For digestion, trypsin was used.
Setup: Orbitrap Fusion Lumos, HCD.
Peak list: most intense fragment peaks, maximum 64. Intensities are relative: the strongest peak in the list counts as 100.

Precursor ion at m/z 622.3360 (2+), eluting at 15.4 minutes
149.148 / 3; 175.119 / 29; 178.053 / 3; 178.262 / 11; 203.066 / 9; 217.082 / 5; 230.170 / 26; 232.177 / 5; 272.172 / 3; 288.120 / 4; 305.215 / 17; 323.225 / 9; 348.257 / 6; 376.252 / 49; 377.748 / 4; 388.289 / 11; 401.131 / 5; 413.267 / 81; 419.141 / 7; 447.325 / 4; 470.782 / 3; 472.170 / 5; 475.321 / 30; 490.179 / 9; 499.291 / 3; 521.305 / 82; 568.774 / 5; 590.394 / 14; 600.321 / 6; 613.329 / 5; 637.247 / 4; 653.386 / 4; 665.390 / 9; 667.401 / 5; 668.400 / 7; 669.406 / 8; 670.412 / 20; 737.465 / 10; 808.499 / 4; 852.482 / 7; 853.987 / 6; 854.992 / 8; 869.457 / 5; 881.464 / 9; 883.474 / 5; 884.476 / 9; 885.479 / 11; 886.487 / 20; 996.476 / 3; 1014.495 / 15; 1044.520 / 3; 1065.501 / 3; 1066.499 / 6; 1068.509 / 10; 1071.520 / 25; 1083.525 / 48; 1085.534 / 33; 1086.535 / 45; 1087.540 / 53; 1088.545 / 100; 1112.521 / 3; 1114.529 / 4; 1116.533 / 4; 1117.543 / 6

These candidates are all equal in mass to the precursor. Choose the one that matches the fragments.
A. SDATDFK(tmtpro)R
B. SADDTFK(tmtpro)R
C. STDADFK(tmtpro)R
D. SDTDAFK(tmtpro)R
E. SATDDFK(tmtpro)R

Candidate D.

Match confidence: secure
Matched peaks:
y6++: 521.305
y4++: 413.267
y1+: 175.119
cleaved tag: 305.215
y2-NH3+: 590.394
y3-NH3+: 737.465
b5+: 490.179
b2+: 203.066
b4+: 419.141
parent-H2O++: 613.329
b4-H2O+: 401.131
b5-H2O+: 472.170
internal-TDA: 288.120
b6+: 637.247
y4-NH3+: 808.499
y5++: 470.782